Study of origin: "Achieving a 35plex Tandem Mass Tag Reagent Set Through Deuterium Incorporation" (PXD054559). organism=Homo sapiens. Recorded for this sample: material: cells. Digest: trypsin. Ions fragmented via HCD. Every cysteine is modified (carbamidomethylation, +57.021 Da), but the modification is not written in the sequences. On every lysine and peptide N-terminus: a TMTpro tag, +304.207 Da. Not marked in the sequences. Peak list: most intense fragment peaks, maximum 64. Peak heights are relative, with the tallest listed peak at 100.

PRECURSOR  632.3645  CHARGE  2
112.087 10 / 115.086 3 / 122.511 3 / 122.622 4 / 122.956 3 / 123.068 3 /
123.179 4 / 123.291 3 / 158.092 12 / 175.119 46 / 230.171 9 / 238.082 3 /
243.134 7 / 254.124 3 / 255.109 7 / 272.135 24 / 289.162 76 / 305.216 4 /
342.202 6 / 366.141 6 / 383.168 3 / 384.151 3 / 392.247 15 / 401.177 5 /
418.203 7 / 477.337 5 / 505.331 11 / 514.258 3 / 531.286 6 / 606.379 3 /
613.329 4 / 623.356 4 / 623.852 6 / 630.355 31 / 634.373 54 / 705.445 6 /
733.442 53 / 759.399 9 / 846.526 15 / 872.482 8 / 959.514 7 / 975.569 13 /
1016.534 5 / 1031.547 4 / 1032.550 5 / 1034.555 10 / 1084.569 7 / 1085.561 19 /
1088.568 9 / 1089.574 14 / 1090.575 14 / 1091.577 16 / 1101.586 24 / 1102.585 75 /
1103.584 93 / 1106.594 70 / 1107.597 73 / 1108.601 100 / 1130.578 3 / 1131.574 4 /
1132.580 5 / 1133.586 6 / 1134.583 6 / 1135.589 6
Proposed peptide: SIEVIENR (firm, 99%)
Modifications: only the fixed ones
Theoretical neutral mass: 1262.7155 Da
Share of listed intensity explained: 40%
Bonds covered: 7 of 7
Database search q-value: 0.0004
Protein match: Nuclear autoantigenic sperm protein (NASP, P49321)
Location: 610-617
Protein's organism: Homo sapiens
Annotated peaks: 112.087 immonium R-NH3 | 158.092 y1-NH3 | 175.119 y1 | 272.135 y2-NH3 | 289.162 y2 | 305.216 tag ion | 342.202 IEV internal | 392.247 b1 | 401.177 y3-NH3 | 418.203 y3 | 477.337 a2 | 505.331 b2 | 514.258 y4-NH3 | 531.286 y4 | 606.379 a3 | 613.329 y5-NH3 | 623.356 precursor-H2O++ | 623.852 precursor-NH3++ | 630.355 y5 | 634.373 b3 | 705.445 a4 | 733.442 b4 | 759.399 y6 | 846.526 b5 | 872.482 y7 | 975.569 b6